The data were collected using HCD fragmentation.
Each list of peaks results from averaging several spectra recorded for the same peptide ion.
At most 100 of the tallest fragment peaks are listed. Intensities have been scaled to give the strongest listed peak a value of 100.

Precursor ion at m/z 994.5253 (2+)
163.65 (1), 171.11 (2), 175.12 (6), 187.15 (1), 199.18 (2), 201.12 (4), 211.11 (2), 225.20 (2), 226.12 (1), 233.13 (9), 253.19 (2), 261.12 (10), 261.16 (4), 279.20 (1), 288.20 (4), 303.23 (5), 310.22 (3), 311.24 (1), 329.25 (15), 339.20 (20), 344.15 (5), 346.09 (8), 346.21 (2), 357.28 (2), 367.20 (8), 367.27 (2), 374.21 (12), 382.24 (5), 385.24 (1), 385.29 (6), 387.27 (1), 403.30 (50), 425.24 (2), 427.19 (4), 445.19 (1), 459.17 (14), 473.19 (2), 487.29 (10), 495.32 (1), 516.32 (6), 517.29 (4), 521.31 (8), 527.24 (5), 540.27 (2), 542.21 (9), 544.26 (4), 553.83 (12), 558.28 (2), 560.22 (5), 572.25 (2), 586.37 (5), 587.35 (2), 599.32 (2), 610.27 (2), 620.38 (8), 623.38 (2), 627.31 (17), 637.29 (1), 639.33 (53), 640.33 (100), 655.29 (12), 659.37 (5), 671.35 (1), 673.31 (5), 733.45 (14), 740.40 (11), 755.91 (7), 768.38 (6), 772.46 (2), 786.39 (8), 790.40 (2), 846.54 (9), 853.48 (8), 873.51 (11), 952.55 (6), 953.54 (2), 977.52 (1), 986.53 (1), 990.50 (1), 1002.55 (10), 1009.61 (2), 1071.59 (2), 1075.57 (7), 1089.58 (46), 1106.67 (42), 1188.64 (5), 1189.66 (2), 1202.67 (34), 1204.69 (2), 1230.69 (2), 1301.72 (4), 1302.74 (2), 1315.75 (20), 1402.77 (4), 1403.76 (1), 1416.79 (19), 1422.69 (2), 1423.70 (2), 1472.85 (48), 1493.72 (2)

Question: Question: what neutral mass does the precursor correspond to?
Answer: 1987.036 Da, calculated as (m/z − 1.00728) × 2.

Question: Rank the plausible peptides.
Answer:
1. IDDDLTLLSETLE[Methyl]EVLR, probability 0.95

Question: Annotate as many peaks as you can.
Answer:
175.12,y1+ +R
288.20,y2+ +L
387.27,y3+ +V
516.32,y4+ +E
659.37,y5+ +E[Methyl]
772.46,y6+ +L
873.51,y7+ +T
1002.55,y8+ +E
1089.58,y9+ +S
1202.67,y10+ +L
1315.75,y11+ +L
1416.79,y12+ +T
344.15,b3+ +IDD
459.17,b4+ +D
572.25,b5+ +L
673.31,b6+ +T
786.39,b7+ +L
211.11,b2-H2O+
655.29,b6-H2O+
768.38,b7-H2O+
201.12,a2+
544.26,a5+
346.09,DDD internal
445.19,DDLT internal